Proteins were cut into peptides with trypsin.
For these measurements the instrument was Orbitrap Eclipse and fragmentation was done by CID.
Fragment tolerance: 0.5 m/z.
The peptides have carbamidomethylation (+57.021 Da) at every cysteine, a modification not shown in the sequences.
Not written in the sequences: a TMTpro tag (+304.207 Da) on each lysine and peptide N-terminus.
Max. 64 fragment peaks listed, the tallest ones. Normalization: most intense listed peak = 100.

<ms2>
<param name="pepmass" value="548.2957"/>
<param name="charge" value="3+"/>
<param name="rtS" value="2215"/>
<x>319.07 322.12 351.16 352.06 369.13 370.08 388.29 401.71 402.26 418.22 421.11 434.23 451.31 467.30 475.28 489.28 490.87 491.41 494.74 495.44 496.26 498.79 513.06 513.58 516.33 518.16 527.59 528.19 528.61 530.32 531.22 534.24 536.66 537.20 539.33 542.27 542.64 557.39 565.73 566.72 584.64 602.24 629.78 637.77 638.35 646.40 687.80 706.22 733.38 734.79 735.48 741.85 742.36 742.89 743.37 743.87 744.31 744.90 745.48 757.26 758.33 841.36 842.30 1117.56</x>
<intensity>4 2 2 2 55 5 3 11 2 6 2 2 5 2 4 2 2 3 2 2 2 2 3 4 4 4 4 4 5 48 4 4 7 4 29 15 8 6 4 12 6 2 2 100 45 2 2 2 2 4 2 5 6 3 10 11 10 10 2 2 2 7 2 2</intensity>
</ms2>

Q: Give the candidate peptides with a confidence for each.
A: IGNGRPYPDHGR
Assignment confidence: near certain

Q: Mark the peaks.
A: y3 369.13 | y3 isotope 370.08 | b5²⁺ 401.71 | b1 418.22 | b2 475.28 | precursor-H2O³⁺ 542.27 | y10²⁺ 584.64 | b9²⁺ 637.77 | b10²⁺ 706.22 | b11²⁺ 734.79 | y6 744.31 | y7 841.36 | y7 isotope 842.30